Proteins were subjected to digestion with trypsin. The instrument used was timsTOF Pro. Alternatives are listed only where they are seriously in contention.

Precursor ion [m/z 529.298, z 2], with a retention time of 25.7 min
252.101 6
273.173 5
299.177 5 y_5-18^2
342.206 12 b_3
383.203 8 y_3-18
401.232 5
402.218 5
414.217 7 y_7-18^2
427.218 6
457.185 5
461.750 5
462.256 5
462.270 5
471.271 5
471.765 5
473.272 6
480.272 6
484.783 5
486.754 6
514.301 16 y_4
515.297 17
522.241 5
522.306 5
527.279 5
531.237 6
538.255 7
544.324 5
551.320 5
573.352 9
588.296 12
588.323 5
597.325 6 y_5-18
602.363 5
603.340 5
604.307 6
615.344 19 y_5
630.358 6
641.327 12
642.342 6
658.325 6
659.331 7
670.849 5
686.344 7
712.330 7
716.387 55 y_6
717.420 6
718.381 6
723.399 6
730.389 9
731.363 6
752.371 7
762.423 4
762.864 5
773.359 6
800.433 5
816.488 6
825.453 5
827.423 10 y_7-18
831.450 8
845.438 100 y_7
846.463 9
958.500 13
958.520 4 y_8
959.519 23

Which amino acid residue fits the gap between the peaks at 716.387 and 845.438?
Subtraction gives 129.051, which matches the residue mass of glutamate (E) (129.043).

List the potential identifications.
#1 VLETTIEPR 99%

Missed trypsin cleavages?
The peptide contains none.

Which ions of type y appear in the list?
y4, y5, y6, y7 and y8.

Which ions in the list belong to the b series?
b3.